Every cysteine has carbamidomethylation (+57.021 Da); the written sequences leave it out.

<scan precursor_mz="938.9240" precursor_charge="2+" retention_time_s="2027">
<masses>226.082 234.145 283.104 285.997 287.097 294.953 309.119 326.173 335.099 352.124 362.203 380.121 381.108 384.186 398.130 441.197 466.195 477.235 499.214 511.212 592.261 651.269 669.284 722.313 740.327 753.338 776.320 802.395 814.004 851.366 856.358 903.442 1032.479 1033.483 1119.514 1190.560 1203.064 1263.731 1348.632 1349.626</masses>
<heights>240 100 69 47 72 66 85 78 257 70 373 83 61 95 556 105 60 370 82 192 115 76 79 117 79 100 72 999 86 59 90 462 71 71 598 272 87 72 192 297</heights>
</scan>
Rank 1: ENGDLGTASETPLDDGASK
Estimated probability: 99%
PTMs: none | Elemental formula: C75H121N21O35 | Precursor error: +0.0 ppm | Intensity explained: 76% | Protein match: Golgi-associated PDZ and coiled-coil motif-containing protein (GOPC, Q9HD26) | Location: 431-449 | Species: Homo sapiens | Residues the ladder does not order: E1-L5, G6-T7, P12-L13, G16-A17, S18-K19
Labelled peaks:
- 802.395: y8
- 1119.514: y11
- 398.130: b4-H2O
- 903.442: y9
- 362.203: y4
- 477.235: y5
- 1349.626: y14 13C
- 1190.560: y12
- 226.082: b2-H2O
- 511.212: b5-H2O
- 1348.632: y14
- 592.261: y6
- 441.197: int. PLDD
- 234.145: y2
- 669.284: b7-H2O
- 740.327: b8-H2O
- 326.173: int. PLD
- 287.097: int. NGD
- 1033.483: y10 13C
- 1032.479: y10
- 283.104: b3-H2O

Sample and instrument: Sample organism: Homo sapiens. Acquired with HCD fragmentation.